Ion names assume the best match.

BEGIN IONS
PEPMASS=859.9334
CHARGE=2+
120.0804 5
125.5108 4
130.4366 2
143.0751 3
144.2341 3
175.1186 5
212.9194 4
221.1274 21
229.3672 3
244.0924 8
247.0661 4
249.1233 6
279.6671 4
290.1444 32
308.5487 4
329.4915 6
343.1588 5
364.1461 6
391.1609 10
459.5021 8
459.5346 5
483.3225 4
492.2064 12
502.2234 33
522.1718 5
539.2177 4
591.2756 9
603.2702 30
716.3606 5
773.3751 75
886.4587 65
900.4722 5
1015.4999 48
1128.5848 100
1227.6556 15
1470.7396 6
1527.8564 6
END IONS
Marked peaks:
175.12 → y1
290.14 → y2
502.22 → y4
603.27 → y5
716.36 → y6
773.38 → y7
886.46 → y8
1015.50 → y9
1128.58 → y10
1227.66 → y11
1470.74 → y13
249.12 → b2
364.15 → b3
492.21 → b4
591.28 → b5
221.13 → a2
244.09 → internal-DQ
343.16 → internal-DQV
391.16 → internal-FDQ
120.08 → immonium F
Ranked matches:
* TFDQVLELGITPDDR - 0.99
PTMs: none; Chemical formula: C75H119N19O27; Calculated mass: 1717.8523 Da; Mass error: -0.0 ppm; Share of listed intensity explained: 87%; Neutral mass: 1717.852 Da; Stretches of unproven order: T1-F2, P12-D13

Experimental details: The sample was obtained from Arabidopsis thaliana. Sample conditions: strain: Col-0; extract: anti-YFP co-immunoprecipitate. Protease for the digest: trypsin. Data were collected on Q Exactive. Fragment m/z values are singly charged equivalents where a charge could be assigned, and as recorded otherwise.